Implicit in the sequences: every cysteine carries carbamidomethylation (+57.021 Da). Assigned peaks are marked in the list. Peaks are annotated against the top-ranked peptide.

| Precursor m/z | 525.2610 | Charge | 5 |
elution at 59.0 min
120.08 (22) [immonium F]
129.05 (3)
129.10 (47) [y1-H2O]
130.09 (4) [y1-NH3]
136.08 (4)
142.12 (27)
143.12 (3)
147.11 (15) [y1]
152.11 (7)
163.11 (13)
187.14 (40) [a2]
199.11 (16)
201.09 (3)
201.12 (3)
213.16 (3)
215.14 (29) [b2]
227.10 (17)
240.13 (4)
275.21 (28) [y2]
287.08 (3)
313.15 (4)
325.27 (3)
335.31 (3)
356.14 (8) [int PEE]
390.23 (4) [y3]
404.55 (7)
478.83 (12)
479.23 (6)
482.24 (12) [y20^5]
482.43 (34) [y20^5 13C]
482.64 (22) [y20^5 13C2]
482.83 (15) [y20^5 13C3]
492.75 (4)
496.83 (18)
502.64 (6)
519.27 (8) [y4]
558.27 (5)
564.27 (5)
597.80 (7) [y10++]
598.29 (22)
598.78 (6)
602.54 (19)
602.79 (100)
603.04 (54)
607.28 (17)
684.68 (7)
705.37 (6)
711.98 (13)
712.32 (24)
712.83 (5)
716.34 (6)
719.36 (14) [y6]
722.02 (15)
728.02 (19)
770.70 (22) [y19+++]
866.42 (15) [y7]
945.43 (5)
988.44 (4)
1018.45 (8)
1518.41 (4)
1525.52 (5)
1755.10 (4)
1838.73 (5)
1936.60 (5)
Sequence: LTPEEIERMVNDAEKFAEEDKK with an M+1 precursor
P(correct): 0.85
Formula: C112H181N29O41S
Matched intensity: 39%
Backbone bonds with an ion: 9 of 21
From protein: Endoplasmic reticulum chaperone BiP (HSPA5, P11021)
Residues whose order the peaks leave open: L1-T2, E4-D12, A13-K15, A17-E18

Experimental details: Material from Homo sapiens was analysed. The digestion used trypsin. Precursors were fragmented using HCD.